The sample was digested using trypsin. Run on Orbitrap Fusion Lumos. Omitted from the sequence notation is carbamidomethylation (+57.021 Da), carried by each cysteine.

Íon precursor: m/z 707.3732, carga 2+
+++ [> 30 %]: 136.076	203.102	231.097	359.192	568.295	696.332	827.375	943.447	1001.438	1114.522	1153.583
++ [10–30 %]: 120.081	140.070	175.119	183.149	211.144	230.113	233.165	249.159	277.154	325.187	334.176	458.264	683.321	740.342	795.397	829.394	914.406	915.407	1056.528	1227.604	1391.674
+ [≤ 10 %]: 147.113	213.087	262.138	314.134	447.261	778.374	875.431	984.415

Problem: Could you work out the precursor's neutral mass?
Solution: It is 1412.732 Da, since (m/z − 1.00728) × 2 gives that value.

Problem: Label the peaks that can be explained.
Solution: y1+ = 147.113, y2+ = 262.138, y3+ = 359.192, y4+ = 458.264, y8+ = 943.447, y9+ = 1056.528, y10+ = 1153.583, y10-H2O++ = 568.295, a2+ = 233.165, internal-PLN = 325.187, internal-PLNQQD = 696.332, imm. F = 120.081

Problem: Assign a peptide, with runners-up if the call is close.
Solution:
1. LFPLNQQDVPDK [very high, 99%]
Likely interfering peptide: TETQVGIYILSSSGDGAQHR/3 at m/z 707.02, with y1+ = 175.119, b2+ = 231.097, y6+ = 683.321, y7+ = 740.342, y8+ = 827.375, y9+ = 914.406, y10+ = 1001.438, y11+ = 1114.522, y12+ = 1227.604